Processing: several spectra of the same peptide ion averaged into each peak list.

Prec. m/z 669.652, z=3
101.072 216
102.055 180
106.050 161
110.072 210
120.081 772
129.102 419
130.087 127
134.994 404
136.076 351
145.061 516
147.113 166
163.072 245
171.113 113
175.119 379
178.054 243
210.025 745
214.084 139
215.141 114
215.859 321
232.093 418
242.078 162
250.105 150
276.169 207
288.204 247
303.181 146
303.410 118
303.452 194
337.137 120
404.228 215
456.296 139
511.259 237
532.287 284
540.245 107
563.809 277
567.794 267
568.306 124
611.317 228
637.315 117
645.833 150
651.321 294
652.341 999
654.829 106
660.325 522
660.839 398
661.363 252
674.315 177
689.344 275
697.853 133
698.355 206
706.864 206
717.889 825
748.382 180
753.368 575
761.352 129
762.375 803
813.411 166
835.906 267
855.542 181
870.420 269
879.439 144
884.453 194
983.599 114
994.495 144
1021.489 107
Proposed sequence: RLLEGEDAHLSSSQFSSGS - very high, 99%
Calculated mass: 2005.9341 Da | Residues whose order the peaks leave open: R1-D7, S13-Q14
Interpreted peaks: [(101.072, "Imm-Q"), (102.055, "Imm-E"), (106.050, "y1"), (110.072, "Imm-H"), (120.081, "Imm-F"), (145.061, "y2-H2O"), (163.072, "y2"), (232.093, "y3-H2O"), (250.105, "y3"), (276.169, "b5-H2O 2+"), (337.137, "y4"), (511.259, "b9 2+"), (567.794, "b10 2+"), (611.317, "b11 2+"), (645.833, "b12-H2O 2+"), (654.829, "b12 2+"), (689.344, "b13-H2O 2+"), (753.368, "b14-H2O 2+"), (762.375, "b14 2+"), (813.411, "b7"), (835.906, "b15 2+"), (870.420, "b16-H2O 2+"), (879.439, "b16 2+"), (884.453, "b8"), (1021.489, "b9")]

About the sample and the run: Sample from Escherichia coli. Ions fragmented via HCD.